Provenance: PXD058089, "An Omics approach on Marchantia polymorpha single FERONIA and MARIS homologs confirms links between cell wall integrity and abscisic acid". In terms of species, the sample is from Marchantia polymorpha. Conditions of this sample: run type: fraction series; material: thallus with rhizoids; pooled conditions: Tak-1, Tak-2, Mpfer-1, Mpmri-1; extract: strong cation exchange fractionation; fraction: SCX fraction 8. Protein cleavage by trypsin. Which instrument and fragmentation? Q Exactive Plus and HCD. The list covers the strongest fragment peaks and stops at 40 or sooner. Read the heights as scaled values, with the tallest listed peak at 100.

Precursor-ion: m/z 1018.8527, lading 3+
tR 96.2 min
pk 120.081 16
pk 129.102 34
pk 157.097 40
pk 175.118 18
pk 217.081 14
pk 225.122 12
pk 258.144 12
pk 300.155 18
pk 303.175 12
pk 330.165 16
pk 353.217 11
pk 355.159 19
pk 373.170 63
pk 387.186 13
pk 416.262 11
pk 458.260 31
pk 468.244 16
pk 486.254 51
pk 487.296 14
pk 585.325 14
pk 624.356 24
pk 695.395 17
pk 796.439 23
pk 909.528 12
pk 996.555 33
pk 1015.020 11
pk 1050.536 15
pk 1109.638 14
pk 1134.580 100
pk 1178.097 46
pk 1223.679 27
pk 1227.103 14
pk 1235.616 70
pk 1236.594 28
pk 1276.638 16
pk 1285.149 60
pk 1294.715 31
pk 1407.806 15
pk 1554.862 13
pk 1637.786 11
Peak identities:
- imm(F), 120.081
- a2, 129.102
- b2, 157.097
- y1, 175.118
- int(TD), 217.081
- b3, 258.144
- y2, 303.175
- int(TDI), 330.165
- b4-H2O, 355.159
- b4, 373.170
- y3, 416.262
- a5, 458.260
- b5-H2O, 468.244
- b5, 486.254
- y4, 487.296
- b6, 585.325
- y5, 624.356
- y6, 695.395
- y7, 796.439
- y8, 909.528
- y9, 996.555
- y18^2+, 1015.020
- y19^2+, 1050.536
- y10, 1109.638
- y21^2+, 1134.580
- y22^2+, 1178.097
- y11, 1223.679
- y23-NH3^2+, 1227.103
- y23^2+, 1235.616
- y24-NH3^2+, 1276.638
- y24^2+, 1285.149
- y12, 1294.715
- y13, 1407.806
- y14, 1554.862
Top hit: GVTDIVDSPAATDEEFLANLSLTAHAIQR, 99%
Modifications: none
Chemical formula: C132H212N36O47
Calculated monoisotopic mass: 3053.5306 Da
Share of listed intensity explained: 91%
Protein match: Nucleoside phosphorylase domain-containing protein (AXG93_3256s1470, A0A176VJ50)
Position in protein: 196-224
Species: Marchantia polymorpha
Observed mass: 3053.536 Da
Stretches of unproven order: G1-V2, P9-A10, T12-E15